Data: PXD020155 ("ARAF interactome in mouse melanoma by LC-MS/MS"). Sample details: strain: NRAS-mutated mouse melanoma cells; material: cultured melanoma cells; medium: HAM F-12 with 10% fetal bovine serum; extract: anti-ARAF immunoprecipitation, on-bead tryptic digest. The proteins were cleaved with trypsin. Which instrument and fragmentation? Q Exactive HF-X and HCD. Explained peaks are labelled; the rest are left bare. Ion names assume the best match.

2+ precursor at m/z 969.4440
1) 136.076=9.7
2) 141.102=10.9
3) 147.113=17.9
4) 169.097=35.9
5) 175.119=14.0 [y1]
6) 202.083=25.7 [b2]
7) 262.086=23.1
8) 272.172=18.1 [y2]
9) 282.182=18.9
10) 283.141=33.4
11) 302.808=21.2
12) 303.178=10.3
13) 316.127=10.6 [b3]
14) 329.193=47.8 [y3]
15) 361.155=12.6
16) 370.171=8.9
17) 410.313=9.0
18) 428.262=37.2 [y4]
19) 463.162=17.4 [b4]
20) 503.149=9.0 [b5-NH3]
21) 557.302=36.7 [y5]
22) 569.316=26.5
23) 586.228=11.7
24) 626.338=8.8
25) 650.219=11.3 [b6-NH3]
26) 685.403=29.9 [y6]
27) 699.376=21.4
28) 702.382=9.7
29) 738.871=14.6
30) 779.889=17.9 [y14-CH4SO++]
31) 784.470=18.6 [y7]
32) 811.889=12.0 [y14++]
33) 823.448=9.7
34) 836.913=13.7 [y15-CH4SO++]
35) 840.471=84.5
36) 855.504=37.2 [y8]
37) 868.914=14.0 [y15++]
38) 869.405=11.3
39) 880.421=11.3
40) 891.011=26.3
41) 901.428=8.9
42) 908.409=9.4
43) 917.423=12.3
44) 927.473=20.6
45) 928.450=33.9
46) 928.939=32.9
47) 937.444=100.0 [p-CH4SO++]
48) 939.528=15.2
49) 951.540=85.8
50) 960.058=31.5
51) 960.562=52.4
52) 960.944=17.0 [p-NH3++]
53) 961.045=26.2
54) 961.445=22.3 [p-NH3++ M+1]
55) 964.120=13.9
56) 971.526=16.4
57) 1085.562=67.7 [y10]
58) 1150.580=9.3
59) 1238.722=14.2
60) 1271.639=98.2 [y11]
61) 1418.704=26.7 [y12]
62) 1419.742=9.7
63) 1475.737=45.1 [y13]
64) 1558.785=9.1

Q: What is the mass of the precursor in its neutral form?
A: The value is 1936.873 Da, the product of (m/z − 1.00728) and 2.

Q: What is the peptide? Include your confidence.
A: NSNM(+15.99)GFWDDAVKEVGPR (99%)

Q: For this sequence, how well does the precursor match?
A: Theoretical m/z = 969.4442, thus error = -0.2 ppm.

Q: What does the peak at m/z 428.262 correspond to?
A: The peak at m/z 428.262 is the ion y4, which here means the last 4 residues (VGPR), charge 1+.